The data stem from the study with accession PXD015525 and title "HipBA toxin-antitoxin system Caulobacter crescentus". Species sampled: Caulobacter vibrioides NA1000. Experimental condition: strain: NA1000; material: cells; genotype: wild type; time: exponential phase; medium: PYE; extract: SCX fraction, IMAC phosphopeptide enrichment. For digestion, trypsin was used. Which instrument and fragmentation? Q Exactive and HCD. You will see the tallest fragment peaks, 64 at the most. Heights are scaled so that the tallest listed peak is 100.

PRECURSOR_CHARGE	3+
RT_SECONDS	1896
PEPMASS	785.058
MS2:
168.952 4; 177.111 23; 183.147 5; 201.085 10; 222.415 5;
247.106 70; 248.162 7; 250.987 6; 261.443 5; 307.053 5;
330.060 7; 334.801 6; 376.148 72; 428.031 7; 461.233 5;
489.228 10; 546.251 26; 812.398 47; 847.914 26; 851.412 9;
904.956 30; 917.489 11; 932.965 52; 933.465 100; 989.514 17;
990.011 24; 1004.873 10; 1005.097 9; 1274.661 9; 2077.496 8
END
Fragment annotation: 201.085 (int AE); 247.106 (b2+); 248.162 (y2+); 376.148 (b3+); 489.228 (b4+); 546.251 (b5+); 812.398 (y14++); 847.914 (y15++); 932.965 (y17++); 933.465 (y17++ M+1); 989.514 (y18++); 990.011 (y18++ M+1)
Matches:
- (fo)-FAEIGLAPVGDRFEHGFSFTK, 40%